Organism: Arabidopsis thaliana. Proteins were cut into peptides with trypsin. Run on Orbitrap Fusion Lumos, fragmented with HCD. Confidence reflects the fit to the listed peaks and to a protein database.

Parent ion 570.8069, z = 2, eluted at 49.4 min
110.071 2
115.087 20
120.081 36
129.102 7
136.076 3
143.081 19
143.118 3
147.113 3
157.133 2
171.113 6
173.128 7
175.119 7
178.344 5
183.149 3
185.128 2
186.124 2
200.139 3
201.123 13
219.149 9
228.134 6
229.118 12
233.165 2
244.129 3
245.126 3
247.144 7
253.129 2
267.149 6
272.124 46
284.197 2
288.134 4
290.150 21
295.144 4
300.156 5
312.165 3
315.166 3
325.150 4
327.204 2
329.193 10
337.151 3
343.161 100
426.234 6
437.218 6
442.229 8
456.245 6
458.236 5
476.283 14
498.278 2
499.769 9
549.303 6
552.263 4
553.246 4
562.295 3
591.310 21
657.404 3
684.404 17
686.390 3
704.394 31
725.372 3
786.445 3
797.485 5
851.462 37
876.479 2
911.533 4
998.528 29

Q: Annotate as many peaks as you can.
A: 147.11 = y1 +K, 476.28 = y5, 591.31 = y6 +D, 704.39 = y7 +L, 851.46 = y8 +F, 426.23 = y8++, 998.53 = y9 +F, 499.77 = y9++, 143.08 = b1 +[Carbamyl]-V, 290.15 = b2 +F, 437.22 = b3 +F, 129.10 = y1-H2O, 686.39 = y7-H2O, 115.09 = a1, 562.30 = prec-NH3++, 186.12 = internal GK, 201.12 = internal LD-CO, 229.12 = internal LD, 267.15 = internal FF-CO, 295.14 = internal FF, 120.08 = F immonium

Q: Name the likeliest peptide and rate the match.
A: [Carbamyl]-VFFLDGSGKK (fairly confident, 85%)

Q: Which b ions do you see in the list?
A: b1, b2 and b3.

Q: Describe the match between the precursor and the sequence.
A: By calculation the m/z is 570.8060, which means an error of +1.5 ppm.